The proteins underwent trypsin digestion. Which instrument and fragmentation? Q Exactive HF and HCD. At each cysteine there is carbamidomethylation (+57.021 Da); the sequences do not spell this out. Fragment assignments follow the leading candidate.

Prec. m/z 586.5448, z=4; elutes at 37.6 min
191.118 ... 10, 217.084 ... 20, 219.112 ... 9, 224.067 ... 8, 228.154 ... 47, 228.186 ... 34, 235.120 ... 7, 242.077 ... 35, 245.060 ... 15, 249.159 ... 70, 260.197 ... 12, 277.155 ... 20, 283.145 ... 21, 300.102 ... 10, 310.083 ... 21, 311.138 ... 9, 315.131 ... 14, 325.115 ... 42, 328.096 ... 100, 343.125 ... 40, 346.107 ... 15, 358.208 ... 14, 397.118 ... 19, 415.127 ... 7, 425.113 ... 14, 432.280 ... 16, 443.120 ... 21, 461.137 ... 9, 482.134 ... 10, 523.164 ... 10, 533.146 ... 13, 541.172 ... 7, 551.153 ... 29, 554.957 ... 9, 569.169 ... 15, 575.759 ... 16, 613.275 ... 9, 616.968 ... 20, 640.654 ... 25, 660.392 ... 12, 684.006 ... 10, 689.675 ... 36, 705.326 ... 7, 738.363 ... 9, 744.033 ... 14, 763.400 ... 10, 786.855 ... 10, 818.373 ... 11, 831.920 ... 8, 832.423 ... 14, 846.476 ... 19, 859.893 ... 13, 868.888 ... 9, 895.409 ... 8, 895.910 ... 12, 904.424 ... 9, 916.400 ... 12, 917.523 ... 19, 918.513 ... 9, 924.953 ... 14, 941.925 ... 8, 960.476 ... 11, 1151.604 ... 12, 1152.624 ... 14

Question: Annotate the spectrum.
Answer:
260.20	y2 +IK
432.28	y4 +TA
660.39	y6 +ID
846.48	y7 +W
917.52	y8 +A
1151.60	y10 +PH
763.40	y13++ +TCL
831.92	y14++ +H
554.96	y14+++
924.95	y16++ +GE
616.97	y16+++
960.48	y17++ +A
640.65	y17+++
689.68	y18+++ +F
744.03	y19+++ +Y
277.16	b2 +IY
818.37	b7
249.16	a2
832.42	y14++ isotope

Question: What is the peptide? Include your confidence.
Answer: IYFAGEHTCLPHAWIDTAIK - secure